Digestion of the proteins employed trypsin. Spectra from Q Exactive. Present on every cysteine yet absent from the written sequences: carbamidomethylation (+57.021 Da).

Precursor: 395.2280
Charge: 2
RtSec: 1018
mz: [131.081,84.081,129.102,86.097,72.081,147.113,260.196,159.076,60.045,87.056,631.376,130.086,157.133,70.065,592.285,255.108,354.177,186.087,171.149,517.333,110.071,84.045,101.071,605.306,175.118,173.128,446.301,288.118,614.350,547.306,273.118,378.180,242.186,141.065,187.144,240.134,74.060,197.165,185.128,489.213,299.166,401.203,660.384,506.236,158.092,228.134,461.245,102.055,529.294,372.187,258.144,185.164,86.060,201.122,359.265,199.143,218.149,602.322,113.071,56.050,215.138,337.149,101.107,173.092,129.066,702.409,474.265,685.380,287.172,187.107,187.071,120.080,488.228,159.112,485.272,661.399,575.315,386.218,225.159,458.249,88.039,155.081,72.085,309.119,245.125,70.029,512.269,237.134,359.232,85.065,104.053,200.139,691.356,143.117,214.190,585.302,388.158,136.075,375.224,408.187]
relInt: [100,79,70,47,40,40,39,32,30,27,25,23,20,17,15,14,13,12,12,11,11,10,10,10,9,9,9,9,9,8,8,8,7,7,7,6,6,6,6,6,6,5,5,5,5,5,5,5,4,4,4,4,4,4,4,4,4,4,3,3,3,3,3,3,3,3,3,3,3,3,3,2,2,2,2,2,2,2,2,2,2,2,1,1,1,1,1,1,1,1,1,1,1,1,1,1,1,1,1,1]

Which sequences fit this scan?
1) SANASVLK (confident)

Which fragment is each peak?
60.045  a1
72.081  V immonium
84.081  K-NH3 immonium
86.097  L/I immonium
87.056  N immonium
101.107  K immonium
129.102  y1-H2O
130.086  y1-NH3
131.081  a2
141.065  b2-H2O
147.113  y1
158.092  int AN-CO
159.076  b2
159.112  int SV-CO
186.087  int AN
187.107  int SV
215.138  y4-NH3^2
240.134  int ASV-H2O
242.186  y2-H2O
245.125  a3
255.108  b3-H2O
258.144  int ASV
260.196  y2
273.118  b3
359.265  y3
372.187  int NASV
386.218  precursor-H2O^2
446.301  y4
517.333  y5
614.350  y6-NH3
631.376  y6
685.380  y7-NH3
702.409  y7